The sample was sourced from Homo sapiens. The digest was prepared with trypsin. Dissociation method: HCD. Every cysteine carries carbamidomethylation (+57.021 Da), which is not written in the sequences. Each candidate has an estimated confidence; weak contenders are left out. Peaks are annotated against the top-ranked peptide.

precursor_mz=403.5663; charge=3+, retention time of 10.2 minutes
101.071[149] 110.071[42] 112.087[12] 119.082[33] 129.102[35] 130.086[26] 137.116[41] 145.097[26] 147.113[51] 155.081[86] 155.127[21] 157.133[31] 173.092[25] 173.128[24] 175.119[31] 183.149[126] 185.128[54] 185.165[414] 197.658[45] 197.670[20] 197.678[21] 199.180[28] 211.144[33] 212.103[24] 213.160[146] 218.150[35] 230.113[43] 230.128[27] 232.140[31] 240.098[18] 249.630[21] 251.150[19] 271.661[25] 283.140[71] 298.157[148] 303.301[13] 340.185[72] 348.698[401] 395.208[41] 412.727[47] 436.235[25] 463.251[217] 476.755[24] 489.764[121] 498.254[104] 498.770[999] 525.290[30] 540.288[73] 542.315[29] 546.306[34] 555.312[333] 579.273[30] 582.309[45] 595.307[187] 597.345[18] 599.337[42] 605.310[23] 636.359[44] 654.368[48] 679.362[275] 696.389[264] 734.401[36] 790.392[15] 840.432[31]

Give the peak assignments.
175.119,y1
232.140,y2
542.315,y5
271.661,y5²⁺
599.337,y6
696.389,y7
348.698,y7²⁺
412.727,y8²⁺
463.251,y9²⁺
498.770,y10²⁺
555.312,y11²⁺
213.160,b2
525.290,y5-NH3
582.309,y6-NH3
679.362,y7-NH3
340.185,y7-NH3²⁺
489.764,y10-H2O²⁺
546.306,y11-H2O²⁺
185.165,a2
145.097,int(AT-CO)
155.081,int(PG)
157.133,int(LA-CO)
173.092,int(AT)
185.128,int(LA)
212.103,int(GPG)
230.113,int(TQ)
283.140,int(QPG)
101.071,imm(Q)
112.087,imm(R-NH3)

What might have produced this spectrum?
VLATQPGPGRGR
Probability: 99%
Next best: none found